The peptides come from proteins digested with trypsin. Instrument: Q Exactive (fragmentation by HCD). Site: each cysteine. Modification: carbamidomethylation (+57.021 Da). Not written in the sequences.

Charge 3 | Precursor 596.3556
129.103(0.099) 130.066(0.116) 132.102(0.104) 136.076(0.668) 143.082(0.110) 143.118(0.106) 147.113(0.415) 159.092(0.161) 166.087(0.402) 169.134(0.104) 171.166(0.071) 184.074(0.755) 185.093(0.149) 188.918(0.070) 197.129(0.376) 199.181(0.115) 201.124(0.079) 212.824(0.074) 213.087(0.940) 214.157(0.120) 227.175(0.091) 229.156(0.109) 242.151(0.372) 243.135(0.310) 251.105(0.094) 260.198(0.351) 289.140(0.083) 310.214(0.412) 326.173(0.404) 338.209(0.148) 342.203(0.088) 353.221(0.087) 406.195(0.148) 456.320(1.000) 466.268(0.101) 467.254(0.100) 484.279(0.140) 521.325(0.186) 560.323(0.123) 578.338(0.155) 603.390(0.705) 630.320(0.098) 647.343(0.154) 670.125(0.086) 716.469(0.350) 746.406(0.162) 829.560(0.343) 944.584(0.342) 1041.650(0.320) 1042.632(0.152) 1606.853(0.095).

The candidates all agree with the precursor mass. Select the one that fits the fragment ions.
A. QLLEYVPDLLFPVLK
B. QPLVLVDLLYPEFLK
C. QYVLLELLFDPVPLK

Answer: A

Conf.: 0.99
Ions assigned:
- y1-H2O, 129.103
- Y immonium, 136.076
- y1, 147.113
- internal VP-CO, 169.134
- internal PD-CO, 185.093
- internal VP, 197.129
- internal LL-CO, 199.181
- internal PD, 213.087
- a2, 214.157
- internal LL, 227.175
- b2, 242.151
- internal LE, 243.135
- y2, 260.198
- internal PVL, 310.214
- internal PDL, 326.173
- b3-NH3, 338.209
- internal DLL, 342.203
- y4, 456.320
- b4-H2O, 466.268
- b4-NH3, 467.254
- b4, 484.279
- y9++, 521.325
- y5, 603.390
- b5-NH3, 630.320
- b5, 647.343
- y6, 716.469
- b6, 746.406
- y7, 829.560
- y8, 944.584
- y9, 1041.650